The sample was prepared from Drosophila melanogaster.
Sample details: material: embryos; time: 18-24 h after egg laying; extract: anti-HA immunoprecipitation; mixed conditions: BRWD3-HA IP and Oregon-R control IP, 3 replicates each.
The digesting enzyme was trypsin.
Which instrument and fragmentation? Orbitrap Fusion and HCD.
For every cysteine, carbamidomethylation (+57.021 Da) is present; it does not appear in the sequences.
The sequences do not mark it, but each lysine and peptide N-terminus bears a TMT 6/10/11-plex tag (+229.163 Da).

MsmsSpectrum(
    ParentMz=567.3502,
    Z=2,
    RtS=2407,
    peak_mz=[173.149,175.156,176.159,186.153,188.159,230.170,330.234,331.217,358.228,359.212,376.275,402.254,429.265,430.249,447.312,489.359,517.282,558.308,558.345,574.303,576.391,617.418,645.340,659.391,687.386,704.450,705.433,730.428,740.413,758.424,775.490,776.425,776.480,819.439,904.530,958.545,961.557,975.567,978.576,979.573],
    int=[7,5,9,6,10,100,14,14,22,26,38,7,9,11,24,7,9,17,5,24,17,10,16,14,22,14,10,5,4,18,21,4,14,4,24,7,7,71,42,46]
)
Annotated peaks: y1 +K at 376.275, y2 +A at 447.312, y4 +GI at 617.418, y5 +S at 704.450, y6 +A at 775.490, b1 +E at 359.212, b2 +A at 430.249, b3 +S at 517.282, b4 +G at 574.303, b5 +I at 687.386, b6 +A at 758.424, b6-18 at 740.413, a1 at 331.217, a2 at 402.254, a5 at 659.391, a6 at 730.428, p-18^2 at 558.345, cleaved tag at 230.170
Possible identities:
1) EASGIAK (99%)
Modifications: only the fixed ones
Calculated mass: 1132.6858 Da
Mass error: +0.1 ppm
Bond coverage: 6 of 6
Species: Drosophila melanogaster
Stretches of unproven order: none